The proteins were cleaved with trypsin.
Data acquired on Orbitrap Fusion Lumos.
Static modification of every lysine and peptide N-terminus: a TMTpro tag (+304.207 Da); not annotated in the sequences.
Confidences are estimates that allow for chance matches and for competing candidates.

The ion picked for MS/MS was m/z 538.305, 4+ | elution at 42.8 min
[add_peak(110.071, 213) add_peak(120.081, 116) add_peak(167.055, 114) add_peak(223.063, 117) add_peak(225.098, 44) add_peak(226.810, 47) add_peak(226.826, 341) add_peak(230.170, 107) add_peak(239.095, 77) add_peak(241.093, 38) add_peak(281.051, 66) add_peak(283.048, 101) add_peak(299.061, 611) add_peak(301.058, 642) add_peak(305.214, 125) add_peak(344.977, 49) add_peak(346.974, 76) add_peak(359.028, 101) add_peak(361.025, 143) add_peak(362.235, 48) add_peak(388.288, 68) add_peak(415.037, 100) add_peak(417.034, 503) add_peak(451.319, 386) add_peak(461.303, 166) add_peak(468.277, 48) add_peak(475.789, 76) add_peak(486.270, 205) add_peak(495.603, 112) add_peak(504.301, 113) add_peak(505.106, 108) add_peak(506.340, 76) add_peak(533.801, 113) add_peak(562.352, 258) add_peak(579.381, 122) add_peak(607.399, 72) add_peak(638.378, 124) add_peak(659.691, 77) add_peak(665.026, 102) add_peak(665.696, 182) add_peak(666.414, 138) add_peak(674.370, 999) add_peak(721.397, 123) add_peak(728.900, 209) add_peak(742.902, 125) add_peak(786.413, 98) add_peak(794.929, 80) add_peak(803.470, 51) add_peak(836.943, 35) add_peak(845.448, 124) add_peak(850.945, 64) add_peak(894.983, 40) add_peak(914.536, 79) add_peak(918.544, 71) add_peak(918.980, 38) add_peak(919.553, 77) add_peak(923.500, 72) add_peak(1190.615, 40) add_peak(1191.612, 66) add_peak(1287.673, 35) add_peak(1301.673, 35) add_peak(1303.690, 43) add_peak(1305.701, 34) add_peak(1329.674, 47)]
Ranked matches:
- GVTFAARPQDHSQK (99%)
PTMs: only the fixed ones; Calculated mass: 2149.1889 Da; Bonds covered: 9 of 13; Measured neutral mass: 2149.191 Da; Cleavage: one end was not made by the enzyme
Ion assignments: y1 +K at 451.319, y2 +Q at 579.381, y3 +S at 666.414, y4 +H at 803.470, y10++ at 721.397, y11++ +F at 794.929, y12++ +T at 845.448, y13++ +V at 894.983, b1 +G at 362.235, b2 +V at 461.303, b3 +T at 562.352, b7++ at 504.301, b10++ +PQD at 674.370, b11++ +H at 742.902, b11+++ at 495.603, b12++ +S at 786.413, y12-NH3++ at 836.943, parent-H2O++++ at 533.801, immonium H at 110.071, immonium F at 120.081, cleaved tag at 305.214